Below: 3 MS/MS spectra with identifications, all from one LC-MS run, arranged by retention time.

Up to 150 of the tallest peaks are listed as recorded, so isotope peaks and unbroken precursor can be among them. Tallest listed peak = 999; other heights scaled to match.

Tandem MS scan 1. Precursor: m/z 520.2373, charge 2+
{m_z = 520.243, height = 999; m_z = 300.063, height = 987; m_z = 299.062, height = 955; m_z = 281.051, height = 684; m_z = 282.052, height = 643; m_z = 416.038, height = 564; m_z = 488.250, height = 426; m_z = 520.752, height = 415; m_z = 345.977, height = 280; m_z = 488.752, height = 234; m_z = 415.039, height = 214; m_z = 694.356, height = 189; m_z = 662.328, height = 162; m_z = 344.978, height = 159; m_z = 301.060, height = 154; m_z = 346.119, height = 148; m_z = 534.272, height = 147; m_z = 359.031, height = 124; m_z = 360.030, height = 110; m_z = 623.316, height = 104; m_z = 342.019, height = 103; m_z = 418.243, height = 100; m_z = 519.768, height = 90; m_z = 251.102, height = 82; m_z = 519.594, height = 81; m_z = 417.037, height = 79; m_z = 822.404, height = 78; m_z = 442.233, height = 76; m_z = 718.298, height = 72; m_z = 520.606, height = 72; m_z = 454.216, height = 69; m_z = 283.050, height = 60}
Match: C(+57.02)GQASITM(+15.99)R
Chance of being right: 90%
Alternatives: none
Modified residues: carbamidomethylation on C1 and oxidation on M8 | Protein: DUF6484 domain-containing protein (MXAN_2094, Q1DAK1) | Protein positions: 139-147 | Taxon: Myxococcus xanthus | Order not fixed by the main ion series: C1-G2, S5-R9
Ions assigned:
- 346.119: b3
- 623.316: y5
- 694.356: y6
- 822.404: y7

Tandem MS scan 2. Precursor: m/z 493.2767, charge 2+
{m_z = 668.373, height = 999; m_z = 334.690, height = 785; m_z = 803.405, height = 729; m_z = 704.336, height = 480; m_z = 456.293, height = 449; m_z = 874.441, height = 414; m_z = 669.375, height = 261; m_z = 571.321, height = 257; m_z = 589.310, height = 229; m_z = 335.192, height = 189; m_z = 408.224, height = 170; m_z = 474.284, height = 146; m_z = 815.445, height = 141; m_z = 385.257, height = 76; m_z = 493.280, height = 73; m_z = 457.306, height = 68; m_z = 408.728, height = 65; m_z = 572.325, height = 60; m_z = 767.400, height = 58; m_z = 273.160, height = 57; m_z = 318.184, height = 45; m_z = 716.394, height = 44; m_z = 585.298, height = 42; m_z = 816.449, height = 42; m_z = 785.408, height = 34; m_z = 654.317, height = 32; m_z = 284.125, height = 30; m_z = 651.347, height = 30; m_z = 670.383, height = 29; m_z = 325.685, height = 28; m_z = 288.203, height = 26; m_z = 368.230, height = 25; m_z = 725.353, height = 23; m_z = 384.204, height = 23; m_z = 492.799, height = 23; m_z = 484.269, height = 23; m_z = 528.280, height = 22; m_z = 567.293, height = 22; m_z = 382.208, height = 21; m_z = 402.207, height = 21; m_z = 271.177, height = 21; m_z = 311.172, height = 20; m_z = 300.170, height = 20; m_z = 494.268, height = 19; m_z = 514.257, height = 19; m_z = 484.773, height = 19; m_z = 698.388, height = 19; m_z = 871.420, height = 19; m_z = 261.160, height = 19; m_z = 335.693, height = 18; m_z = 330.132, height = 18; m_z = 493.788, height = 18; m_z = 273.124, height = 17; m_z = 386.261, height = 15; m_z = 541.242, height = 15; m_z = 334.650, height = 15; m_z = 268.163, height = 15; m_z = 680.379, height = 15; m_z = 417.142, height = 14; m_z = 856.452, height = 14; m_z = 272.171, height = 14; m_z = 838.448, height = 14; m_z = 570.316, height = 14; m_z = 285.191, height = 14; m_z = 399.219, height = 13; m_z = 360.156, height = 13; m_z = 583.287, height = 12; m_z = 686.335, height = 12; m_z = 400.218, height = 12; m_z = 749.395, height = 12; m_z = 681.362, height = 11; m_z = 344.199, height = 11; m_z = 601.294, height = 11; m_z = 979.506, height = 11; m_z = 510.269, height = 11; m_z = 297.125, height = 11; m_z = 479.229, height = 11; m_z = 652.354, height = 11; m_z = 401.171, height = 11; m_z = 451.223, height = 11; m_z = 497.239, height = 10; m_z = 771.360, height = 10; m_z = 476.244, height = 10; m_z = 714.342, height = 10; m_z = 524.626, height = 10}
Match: GLFPDAPLR
Chance of being right: 99%
Alternatives: none
Modified residues: none | Protein: Bifunctional protein GlmU (glmU, Q1DCI1) | Protein positions: 66-74 | Taxon: Myxococcus xanthus | Order not fixed by the main ion series: G1-L2, L8-R9
Ions assigned:
- 261.160: internal LF
- 271.177: y2-NH3
- 284.125: internal PDA
- 288.203: y2
- 300.170: b3-H2O
- 318.184: b3
- 325.685: y6-H2O++
- 334.690: y6++
- 335.192: y6++ iso1
- 335.693: y6++ iso2
- 360.156: internal FPD
- 368.230: y3-NH3
- 385.257: y3
- 386.261: y3 iso1
- 399.219: y7-H2O++
- 408.224: y7++
- 408.728: y7++ iso1
- 456.293: y4
- 484.269: prec-H2O++
- 484.773: prec-H2O++ iso1
- 493.280: prec++
- 571.321: y5
- 572.325: y5 iso1
- 583.287: b6-H2O
- 601.294: b6
- 651.347: y6-NH3
- 652.354: y6-NH3 iso1
- 668.373: y6
- 669.375: y6 iso1
- 670.383: y6 iso2
- 815.445: y7
- 816.449: y7 iso1
Likely also present: LAVDDWIR [z=2] - y3 474.284, y4 589.310, y5 704.336, y6 803.405, y7 874.441

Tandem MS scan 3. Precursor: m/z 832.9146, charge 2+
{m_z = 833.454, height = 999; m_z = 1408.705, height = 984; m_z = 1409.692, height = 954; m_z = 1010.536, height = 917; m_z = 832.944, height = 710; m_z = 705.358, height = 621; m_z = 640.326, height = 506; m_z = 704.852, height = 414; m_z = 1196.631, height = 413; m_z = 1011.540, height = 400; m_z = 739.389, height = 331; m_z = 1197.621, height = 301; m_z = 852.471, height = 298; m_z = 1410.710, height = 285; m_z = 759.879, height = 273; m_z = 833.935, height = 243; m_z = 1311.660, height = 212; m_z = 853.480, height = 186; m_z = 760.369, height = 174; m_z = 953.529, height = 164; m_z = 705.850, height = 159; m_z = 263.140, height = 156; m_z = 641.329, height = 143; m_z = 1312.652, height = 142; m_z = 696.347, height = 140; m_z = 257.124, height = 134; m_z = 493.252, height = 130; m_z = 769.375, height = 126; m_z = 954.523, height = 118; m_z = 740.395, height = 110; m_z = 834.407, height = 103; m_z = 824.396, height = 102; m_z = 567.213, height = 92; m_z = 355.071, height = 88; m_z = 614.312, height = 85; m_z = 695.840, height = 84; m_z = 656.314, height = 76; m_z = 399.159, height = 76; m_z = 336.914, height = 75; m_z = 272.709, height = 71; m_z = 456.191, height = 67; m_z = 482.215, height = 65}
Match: GAQPDWGTLVFNFGR
Chance of being right: 99%
Alternatives: none
Modified residues: none | Protein: 1,4-alpha-glucan branching enzyme GlgB (glgB, Q1D654) | Protein positions: 374-388 | Taxon: Myxococcus xanthus | Order not fixed by the main ion series: G1-Q3, N12-R15
Ions assigned:
- 257.124: b3
- 456.191: internal PDWG
- 493.252: y4
- 640.326: y5
- 641.329: y5 iso1
- 695.840: y12-H2O++
- 696.347: y12-NH3++
- 704.852: y12++
- 705.358: y12++ iso1
- 739.389: y6
- 740.395: y6 iso1
- 759.879: y13-H2O++
- 760.369: y13-NH3++
- 824.396: prec-NH3++
- 852.471: y7
- 853.480: y7 iso1
- 953.529: y8
- 1010.536: y9
- 1011.540: y9 iso1
- 1196.631: y10
- 1311.660: y11
- 1312.652: y11 iso1
- 1408.705: y12

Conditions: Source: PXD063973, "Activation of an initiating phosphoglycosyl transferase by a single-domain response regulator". Sample organism: Myxococcus xanthus DK 1622. The study asks how the phosphorylated single-domain response regulator EpsW activates exopolysaccharide biosynthesis in Myxococcus xanthus. It compares whole-cell proteomes of an epsW deletion mutant and wild type, and uses MiniTurbo proximity labelling (mTurbo-EpsW versus an sfGFP-mTurbo control) in wild type, difE and difD difG mutant backgrounds to find EpsW interaction partners. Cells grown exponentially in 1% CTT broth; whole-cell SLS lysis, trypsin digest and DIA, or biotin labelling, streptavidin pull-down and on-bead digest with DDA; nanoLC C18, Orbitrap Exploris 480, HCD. The sample: strain: DK1622 background; material: cells. Digest: trypsin. These are HCD spectra acquired on Orbitrap Exploris 480.